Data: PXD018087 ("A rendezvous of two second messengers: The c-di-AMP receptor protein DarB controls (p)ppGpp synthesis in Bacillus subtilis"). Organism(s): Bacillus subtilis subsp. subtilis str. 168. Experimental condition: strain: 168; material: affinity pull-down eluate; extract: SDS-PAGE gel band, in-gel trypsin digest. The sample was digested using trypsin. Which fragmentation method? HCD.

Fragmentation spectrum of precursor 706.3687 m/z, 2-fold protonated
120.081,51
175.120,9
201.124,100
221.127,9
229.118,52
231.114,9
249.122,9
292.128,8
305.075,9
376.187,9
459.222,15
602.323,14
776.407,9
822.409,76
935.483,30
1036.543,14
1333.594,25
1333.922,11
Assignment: DIFTIGYAIQS[Formyl]R
Estimated confidence: 0.85
Next best: n/a
Elemental formula: C64H98N16O20; Calculated monoisotopic mass: 1410.7143 Da; Share of listed intensity explained: 88%; Source protein: Pyruvate carboxylase (pyc, Q9KWU4); Observed mass: 1410.723 Da
Identified fragments:
120.081,51 [immonium F]
175.120,9 [y1]
201.124,100 [a2]
221.127,9 [int. FT-CO]
229.118,52 [b2]
231.114,9 [int. FT-H2O]
249.122,9 [int. FT]
292.128,8 [int. GYA]
305.075,9 [none]
376.187,9 [b3]
459.222,15 [b4-H2O]
602.323,14 [y5]
776.407,9 [none]
822.409,76 [y7]
935.483,30 [y8]
1036.543,14 [y9]
1333.594,25 [none]
1333.922,11 [none]